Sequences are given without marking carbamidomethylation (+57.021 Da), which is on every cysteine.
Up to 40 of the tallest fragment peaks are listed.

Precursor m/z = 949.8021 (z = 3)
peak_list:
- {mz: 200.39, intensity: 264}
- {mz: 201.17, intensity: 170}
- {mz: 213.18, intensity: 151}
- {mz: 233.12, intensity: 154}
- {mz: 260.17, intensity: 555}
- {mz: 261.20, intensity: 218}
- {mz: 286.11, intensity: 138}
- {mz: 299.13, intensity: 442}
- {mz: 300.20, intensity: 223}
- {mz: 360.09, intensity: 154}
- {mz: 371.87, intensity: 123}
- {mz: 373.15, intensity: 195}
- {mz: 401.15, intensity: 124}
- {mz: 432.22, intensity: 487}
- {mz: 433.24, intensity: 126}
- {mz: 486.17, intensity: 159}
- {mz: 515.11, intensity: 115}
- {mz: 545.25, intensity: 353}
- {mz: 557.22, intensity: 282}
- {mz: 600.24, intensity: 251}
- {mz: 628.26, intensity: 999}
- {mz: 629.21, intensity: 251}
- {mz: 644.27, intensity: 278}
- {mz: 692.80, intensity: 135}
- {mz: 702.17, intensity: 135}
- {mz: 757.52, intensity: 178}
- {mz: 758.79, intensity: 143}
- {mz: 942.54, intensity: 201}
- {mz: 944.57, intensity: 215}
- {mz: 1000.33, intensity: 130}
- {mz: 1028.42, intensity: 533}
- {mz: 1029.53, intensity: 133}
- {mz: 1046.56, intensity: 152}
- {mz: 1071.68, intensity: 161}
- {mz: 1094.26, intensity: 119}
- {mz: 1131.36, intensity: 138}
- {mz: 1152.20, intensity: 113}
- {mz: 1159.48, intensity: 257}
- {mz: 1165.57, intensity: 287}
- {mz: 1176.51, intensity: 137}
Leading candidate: RSEIAAPSSEMKNDEMEGQIVIGDLK, almost certain
PTMs: none
Elemental formula: C118H199N33O44S2
Mass error: +1.9 ppm
Matched intensity: 61%
From protein: Alkaline phosphatase synthesis transcriptional regulatory protein PhoP (phoP, P13792)
Species: Bacillus subtilis
Neutral mass: 2846.384 Da
Residues the ladder does not order: R1-E3, P7-E10, K12-D14, E15-M16, G18-Q19, I20-V21, G23-D24, L25-K26
Ions assigned:
mz,ion
260.17,y2
373.15,b3
432.22,y4
433.24,y4 13C
486.17,b4
545.25,y5
557.22,b5
628.26,b6
629.21,b6 13C
644.27,y6 or b12^2
692.80,b13-NH3^2 or b13-H2O^2
757.52,y7
758.79,b14^2
942.54,y9
944.57,b17-H2O^2
1028.42,b10
1029.53,b10 13C
1071.68,y10
1152.20,b21^2
1159.48,b11

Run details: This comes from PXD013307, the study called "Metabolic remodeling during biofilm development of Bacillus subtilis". The sample was sourced from Bacillus subtilis subsp. subtilis NCIB 3610 = ATCC 6051 = DSM 10. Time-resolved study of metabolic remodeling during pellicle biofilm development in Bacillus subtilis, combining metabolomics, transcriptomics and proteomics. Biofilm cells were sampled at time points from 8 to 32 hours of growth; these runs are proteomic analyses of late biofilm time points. Sample details: strain: NCIB 3610; material: pellicle biofilm cells; time: 32 h. The protease here was trypsin. The fragments were produced by HCD. Fragment masses are of low resolution, good to about 0.5 m/z.